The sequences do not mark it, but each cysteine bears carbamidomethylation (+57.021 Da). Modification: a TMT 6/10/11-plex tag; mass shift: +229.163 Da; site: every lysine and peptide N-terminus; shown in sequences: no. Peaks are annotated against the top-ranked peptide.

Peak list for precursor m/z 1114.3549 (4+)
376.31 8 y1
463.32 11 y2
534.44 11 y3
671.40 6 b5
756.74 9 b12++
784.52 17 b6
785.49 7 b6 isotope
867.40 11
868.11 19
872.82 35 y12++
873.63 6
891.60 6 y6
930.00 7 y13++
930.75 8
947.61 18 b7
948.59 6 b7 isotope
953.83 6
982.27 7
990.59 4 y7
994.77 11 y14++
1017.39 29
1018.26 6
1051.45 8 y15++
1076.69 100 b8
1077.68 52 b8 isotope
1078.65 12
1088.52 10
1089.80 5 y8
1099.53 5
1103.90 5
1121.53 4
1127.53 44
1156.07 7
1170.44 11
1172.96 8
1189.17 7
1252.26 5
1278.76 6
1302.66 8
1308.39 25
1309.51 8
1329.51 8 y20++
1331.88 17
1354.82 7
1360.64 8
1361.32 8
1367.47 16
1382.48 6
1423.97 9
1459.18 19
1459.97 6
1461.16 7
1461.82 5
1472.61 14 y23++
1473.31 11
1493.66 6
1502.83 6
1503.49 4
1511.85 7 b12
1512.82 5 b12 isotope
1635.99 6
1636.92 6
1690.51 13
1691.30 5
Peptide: AEVAAIYEPPQIGTQNSLELLEDPKAEVVDEIASK (99%)
Modified residues: only the fixed ones
Chemical formula: C190[13C]12H328N43[15N]3O65
Precursor mass error: -4.1 ppm
Matched intensity: 45%
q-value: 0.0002
Protein: Nuclear protein localization protein 4 homolog (Nploc4, Q9ES54)
Location: 268-302
Protein's organism: Rattus norvegicus
Order not shown by the fragments: A1-A5, P9-I12, G13-Q15, N16-L20, P24-E27, D30-I32

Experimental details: Sample organism: Rattus norvegicus. Digestion protease: trypsin. Instrument = Orbitrap Fusion Lumos; fragmentation = CID. Low-resolution MS/MS; allow 0.5 m/z on fragment masses.